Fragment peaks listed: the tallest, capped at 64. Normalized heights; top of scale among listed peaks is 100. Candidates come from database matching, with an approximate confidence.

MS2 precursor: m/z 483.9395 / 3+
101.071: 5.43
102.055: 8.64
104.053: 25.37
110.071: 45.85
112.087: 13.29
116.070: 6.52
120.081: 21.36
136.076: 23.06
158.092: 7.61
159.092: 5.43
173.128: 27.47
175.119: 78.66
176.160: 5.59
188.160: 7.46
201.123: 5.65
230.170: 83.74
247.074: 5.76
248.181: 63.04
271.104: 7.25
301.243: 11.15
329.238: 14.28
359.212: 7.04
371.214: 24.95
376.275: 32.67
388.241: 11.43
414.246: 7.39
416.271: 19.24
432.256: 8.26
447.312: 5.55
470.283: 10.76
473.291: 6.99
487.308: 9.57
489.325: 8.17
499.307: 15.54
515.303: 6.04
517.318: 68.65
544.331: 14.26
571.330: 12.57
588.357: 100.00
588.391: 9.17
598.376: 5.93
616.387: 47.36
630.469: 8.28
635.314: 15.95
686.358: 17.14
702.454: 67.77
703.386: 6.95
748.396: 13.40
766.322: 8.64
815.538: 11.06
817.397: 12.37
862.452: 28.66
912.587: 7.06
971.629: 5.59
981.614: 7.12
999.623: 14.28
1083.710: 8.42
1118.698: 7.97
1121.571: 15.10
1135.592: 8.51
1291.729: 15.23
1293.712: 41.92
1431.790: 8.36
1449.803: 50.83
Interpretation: (+229.16)-VSTVMDTVGRR (prob. 99%)
Theoretical neutral mass: 1448.7972 Da
Precursor error: -0.4 ppm
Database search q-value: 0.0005
Species: Homo sapiens
Neutral mass: 1448.797 Da
Labelled peaks:
104.053 → Imm-M
112.087 → Imm-R-NH3
158.092 → y1-NH3
173.128 → int TV-CO
175.119 → y1
201.123 → int TV
230.170 → tag ion
247.074 → int MD
301.243 → a1
329.238 → b1
371.214 → y3-NH3
388.241 → y3
414.246 → int TVGR
416.271 → b2
470.283 → y4-NH3
487.308 → y4
489.325 → a3
499.307 → b3-H2O
517.318 → b3
571.330 → y5-NH3
588.357 → y5
588.391 → a4
598.376 → b4-H2O
616.387 → b4
686.358 → y6-NH3
703.386 → y6
817.397 → y7-NH3
862.452 → b6
1121.571 → y10
1449.803 → precursor

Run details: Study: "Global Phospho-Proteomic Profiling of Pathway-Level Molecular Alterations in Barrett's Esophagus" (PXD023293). Biological source: Homo sapiens. Conditions of this sample: material: esophageal biopsy; multiplexed: Barrett's esophagus, paired adjacent normal and non-Barrett's control biopsies. The protein sample was treated with trypsin for digestion. Tandem mass spectra were obtained on Q Exactive HF-X. The software merged each recognised isotope cluster into one peak at charge 1.